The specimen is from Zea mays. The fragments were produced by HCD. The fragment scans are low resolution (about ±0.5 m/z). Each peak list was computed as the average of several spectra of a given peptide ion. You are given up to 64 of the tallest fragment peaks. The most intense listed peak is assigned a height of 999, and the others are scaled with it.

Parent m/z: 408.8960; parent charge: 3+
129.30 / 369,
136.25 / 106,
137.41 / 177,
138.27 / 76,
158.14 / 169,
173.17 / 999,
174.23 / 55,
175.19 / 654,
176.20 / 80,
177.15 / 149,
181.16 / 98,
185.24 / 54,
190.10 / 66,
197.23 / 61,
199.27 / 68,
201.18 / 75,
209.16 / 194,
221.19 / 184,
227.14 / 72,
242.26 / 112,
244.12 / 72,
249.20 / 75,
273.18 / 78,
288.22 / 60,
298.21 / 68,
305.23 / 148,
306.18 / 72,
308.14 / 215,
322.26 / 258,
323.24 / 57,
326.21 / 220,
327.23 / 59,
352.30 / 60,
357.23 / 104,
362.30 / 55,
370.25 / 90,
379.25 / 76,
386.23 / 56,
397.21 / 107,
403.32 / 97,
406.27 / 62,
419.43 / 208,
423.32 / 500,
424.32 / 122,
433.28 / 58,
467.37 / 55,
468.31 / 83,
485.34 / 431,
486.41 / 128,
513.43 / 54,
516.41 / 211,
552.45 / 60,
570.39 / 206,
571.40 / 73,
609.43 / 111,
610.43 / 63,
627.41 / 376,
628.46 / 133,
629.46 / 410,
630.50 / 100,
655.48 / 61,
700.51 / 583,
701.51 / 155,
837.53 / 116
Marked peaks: 158.14: y1-NH3+ | 175.19: y1+ | 242.26: b2+ | 305.23: y2-NH3+ or y5-H2O++ | 322.26: y2+ | 352.30: b3-H2O+ | 370.25: b3+ | 403.32: prec-H2O+++ | 406.27: y3-NH3+ | 419.43: y7-H2O++ | 423.32: y3+ | 424.32: y3+ isotope | 467.37: b4-H2O+ | 468.31: b4-NH3+ | 485.34: b4+ | 486.41: b4+ isotope | 552.45: y4-H2O+ | 570.39: y4+ | 571.40: y4+ isotope | 609.43: y5-H2O+ | 627.41: y5+ | 628.46: y5+ isotope | 655.48: b6+ | 837.53: y7-H2O+
Best candidate: KLQDLGFTFR 99%
Chemical formula: C57H89N15O15 | Calculated monoisotopic mass: 1223.6663 Da | Backbone bonds with an ion: 8 of 9 | Order not fixed by the main ion series: K1-L2